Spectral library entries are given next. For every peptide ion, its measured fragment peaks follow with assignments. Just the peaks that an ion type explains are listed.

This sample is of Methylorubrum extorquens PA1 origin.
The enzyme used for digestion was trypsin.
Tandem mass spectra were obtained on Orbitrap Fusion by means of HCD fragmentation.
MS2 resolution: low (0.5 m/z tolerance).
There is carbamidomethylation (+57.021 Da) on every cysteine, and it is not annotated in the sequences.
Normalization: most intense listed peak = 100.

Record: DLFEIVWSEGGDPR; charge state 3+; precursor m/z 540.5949
m/z:272.1; intensity:100; ion:y(2)
m/z:201.1; intensity:46; ion:a(2)
m/z:159.2; intensity:18; ion:imm. W
m/z:229.1; intensity:13; ion:b(2)
m/z:501.3; intensity:11; ion:y(5)
m/z:717.4; intensity:10; ion:b(6) or y(7)
m/z:505.1; intensity:10; ion:b(4)
m/z:175.2; intensity:10; ion:y(1)
m/z:618.3; intensity:9; ion:b(5)
m/z:120.2; intensity:9; ion:imm. F
m/z:376.2; intensity:8; ion:b(3)
m/z:630.4; intensity:5; ion:y(6)
m/z:483.3; intensity:5; ion:y(5)-H2O
Estimated confidence: confident

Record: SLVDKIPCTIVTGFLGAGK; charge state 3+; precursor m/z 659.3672
m/z:849.6; intensity:100; ion:y(9)
m/z:750.6; intensity:96; ion:y(8)
m/z:173.0; intensity:95; ion:a(2)
m/z:201.2; intensity:88; ion:b(2)
m/z:656.4; intensity:67; ion:b(6)
m/z:649.5; intensity:61; ion:y(7)
m/z:129.2; intensity:46; ion:y(1)-H2O
m/z:1014.4; intensity:42; ion:b(9)
m/z:850.7; intensity:37; ion:y(9) M+1
m/z:332.1; intensity:35; ion:y(4)
m/z:1320.7; intensity:33; ion:y(13)
m/z:564.4; intensity:33; ion:b(10) 2+
m/z:1321.8; intensity:30; ion:y(13) M+1
m/z:650.3; intensity:25; ion:y(7) M+1
m/z:120.2; intensity:25; ion:imm. F
m/z:397.3; intensity:24; ion:b(4)-H2O
m/z:906.7; intensity:23; ion:b(18)-H2O 2+
m/z:445.2; intensity:21; ion:y(5)
m/z:272.1; intensity:18; ion:b(5) 2+ or a(3)
m/z:555.3; intensity:16; ion:b(10)-H2O 2+
m/z:996.6; intensity:16; ion:b(9)-H2O
m/z:275.4; intensity:15; ion:y(3)
Estimated confidence: confident

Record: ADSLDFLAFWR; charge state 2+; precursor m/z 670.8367
m/z:579.3; intensity:100; ion:y(4)
m/z:954.6; intensity:77; ion:y(7)
m/z:839.5; intensity:77; ion:y(6)
m/z:692.4; intensity:62; ion:y(5)
m/z:508.3; intensity:58; ion:y(3)
m/z:361.1; intensity:39; ion:y(2)
m/z:955.6; intensity:33; ion:y(7) M+1
m/z:120.2; intensity:33; ion:imm. F
m/z:256.1; intensity:33; ion:b(3)-H2O
m/z:175.0; intensity:30; ion:y(1)
m/z:187.0; intensity:29; ion:b(2)
m/z:840.6; intensity:27; ion:y(6) M+1
m/z:369.2; intensity:19; ion:b(4)-H2O
m/z:274.1; intensity:19; ion:b(3)
m/z:693.4; intensity:14; ion:y(5) M+1
m/z:580.3; intensity:13; ion:y(4) M+1
m/z:1067.6; intensity:10; ion:y(8)
m/z:1154.6; intensity:10; ion:y(9)
m/z:509.4; intensity:9; ion:y(3) M+1
Estimated confidence: confident

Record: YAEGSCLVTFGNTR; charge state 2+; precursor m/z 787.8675
m/z:695.4; intensity:100; ion:y(6)
m/z:794.5; intensity:50; ion:y(7)
m/z:447.2; intensity:39; ion:y(4)
m/z:207.1; intensity:32; ion:a(2)
m/z:594.3; intensity:31; ion:y(5)
m/z:907.6; intensity:28; ion:y(8)
m/z:235.0; intensity:27; ion:b(2)
m/z:1067.6; intensity:25; ion:y(9)
m/z:1211.6; intensity:23; ion:y(11)
m/z:1154.7; intensity:18; ion:y(10)
m/z:696.5; intensity:15; ion:y(6) M+1
m/z:795.5; intensity:12; ion:y(7) M+1
m/z:1340.7; intensity:9; ion:y(12)
m/z:364.0; intensity:8; ion:b(3)
m/z:1068.7; intensity:8; ion:y(9) M+1
m/z:175.1; intensity:8; ion:y(1)
m/z:508.3; intensity:8; ion:b(5)
m/z:908.5; intensity:7; ion:y(8) M+1
m/z:258.1; intensity:7; ion:y(2)-H2O
m/z:1212.7; intensity:7; ion:y(11) M+1
m/z:276.2; intensity:7; ion:y(2)
m/z:595.3; intensity:6; ion:y(5) M+1
m/z:480.3; intensity:6; ion:a(5)
m/z:490.2; intensity:6; ion:b(5)-H2O
m/z:1155.7; intensity:5; ion:y(10) M+1
m/z:763.3; intensity:5; ion:b(7)-H2O
m/z:373.1; intensity:5; ion:y(3)-NH3
m/z:390.1; intensity:4; ion:y(3)
m/z:1411.8; intensity:4; ion:y(13)
m/z:1322.6; intensity:4; ion:y(12)-H2O
m/z:862.5; intensity:4; ion:b(8)-H2O
m/z:781.5; intensity:4; ion:b(7)
Estimated confidence: confident